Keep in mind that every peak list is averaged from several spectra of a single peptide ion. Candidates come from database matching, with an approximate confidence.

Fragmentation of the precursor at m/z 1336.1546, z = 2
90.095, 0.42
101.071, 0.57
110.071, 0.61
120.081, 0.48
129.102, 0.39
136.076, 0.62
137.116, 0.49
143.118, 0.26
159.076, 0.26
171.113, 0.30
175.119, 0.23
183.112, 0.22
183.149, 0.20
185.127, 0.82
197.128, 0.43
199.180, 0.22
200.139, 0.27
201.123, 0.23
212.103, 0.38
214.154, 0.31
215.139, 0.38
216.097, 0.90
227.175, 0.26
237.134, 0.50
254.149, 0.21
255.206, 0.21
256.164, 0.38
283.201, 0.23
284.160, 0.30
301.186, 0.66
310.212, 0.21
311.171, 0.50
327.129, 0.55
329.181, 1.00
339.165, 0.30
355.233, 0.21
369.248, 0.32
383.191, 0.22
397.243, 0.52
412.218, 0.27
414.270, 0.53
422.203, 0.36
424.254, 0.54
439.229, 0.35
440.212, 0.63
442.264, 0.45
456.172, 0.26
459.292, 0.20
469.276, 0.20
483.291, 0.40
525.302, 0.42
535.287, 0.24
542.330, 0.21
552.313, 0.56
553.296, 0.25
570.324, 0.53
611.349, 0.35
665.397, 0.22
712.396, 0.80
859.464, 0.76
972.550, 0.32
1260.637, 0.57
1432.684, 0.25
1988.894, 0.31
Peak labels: y1 at 185.127 | y2 at 256.164 | y3 at 369.248 | y4 at 483.291 | y5 at 611.349 | y6 at 712.396 | y7 at 859.464 | y8 at 972.550 | y10 at 1260.637 | y12 at 1432.684 | y17 at 1988.894 | b2 at 215.139 | b4 at 329.181 | b5 at 442.264 | b6 at 570.324 | b2-18 at 197.128 | b3-18 at 254.149 | b4-18 at 311.171 | b5-18 at 424.254 | b6-18 at 552.313 | b6-17 at 553.296 | b7-18 at 665.397 | a4 at 301.186 | a5 at 414.270 | a6 at 542.330 | internal GL-28 at 143.118 | internal TG at 159.076 | internal GL at 171.113 | internal PN at 212.103 | internal TGG at 216.097 | internal PND at 327.129 | internal LQL at 355.233 | internal LPND at 440.212 | internal PNDE at 456.172 | immonium Q at 101.071 | immonium F at 120.081
Proposed peptide: LTGGLQLPNDETGDC[Carbamidomethyl]QLFTQNLAR[Label:13C(6)15N(4)] (99%)
Molecular formula: C106[13C]6H181N29[15N]4O40S
Monoisotopic mass: 2670.2947 Da
Share of listed intensity explained: 65%
Bonds covered: 15 of 23
Species: Escherichia coli
Order not shown by the fragments: L1-T2, P8-T12, G13-D14, C15-Q16

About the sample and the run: Species: Escherichia coli. The fragmentation method was HCD.